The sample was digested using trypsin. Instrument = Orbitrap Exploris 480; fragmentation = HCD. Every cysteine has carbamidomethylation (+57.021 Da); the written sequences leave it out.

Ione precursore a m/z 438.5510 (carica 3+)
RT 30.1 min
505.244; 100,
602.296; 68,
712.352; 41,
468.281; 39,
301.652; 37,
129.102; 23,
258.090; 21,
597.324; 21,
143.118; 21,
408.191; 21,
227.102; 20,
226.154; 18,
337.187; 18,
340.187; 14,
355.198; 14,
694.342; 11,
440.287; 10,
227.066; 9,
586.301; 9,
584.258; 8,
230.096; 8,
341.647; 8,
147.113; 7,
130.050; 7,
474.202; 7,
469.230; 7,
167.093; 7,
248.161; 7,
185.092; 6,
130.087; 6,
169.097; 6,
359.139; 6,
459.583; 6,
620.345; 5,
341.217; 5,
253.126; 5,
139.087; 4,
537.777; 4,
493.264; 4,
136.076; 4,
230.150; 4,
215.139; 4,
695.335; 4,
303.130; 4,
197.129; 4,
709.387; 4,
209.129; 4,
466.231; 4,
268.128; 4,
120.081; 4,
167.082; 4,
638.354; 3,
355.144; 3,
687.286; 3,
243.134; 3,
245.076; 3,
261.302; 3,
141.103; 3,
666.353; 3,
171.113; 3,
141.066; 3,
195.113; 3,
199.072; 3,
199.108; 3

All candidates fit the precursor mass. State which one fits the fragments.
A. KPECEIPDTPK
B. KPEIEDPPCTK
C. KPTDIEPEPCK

KPEIEDPPCTK, choice B.

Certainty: confident, 99%
Peak annotations: [(129.102, "y1-H2O"), (130.087, "y1-NH3"), (147.113, "y1"), (169.097, "b3-H2O^2+"), (195.113, "int. PP"), (199.108, "int. PE-CO"), (209.129, "b2-NH3"), (215.139, "int. EI-CO"), (226.154, "b2"), (227.066, "int. ED-H2O"), (227.102, "int. PE"), (230.096, "int. PC-CO"), (230.150, "y2-H2O"), (243.134, "int. EI"), (245.076, "int. ED"), (248.161, "y2"), (253.126, "y4^2+"), (258.090, "int. PC"), (301.652, "y5^2+"), (337.187, "b3-H2O"), (340.187, "int. PEI"), (355.144, "int. PPC"), (355.198, "b3"), (359.139, "int. PCT"), (408.191, "y3"), (440.287, "a4"), (468.281, "b4"), (469.230, "int. PEIE"), (505.244, "y4"), (584.258, "int. PEIED"), (597.324, "b5"), (602.296, "y5"), (694.342, "b6-H2O"), (712.352, "b6")]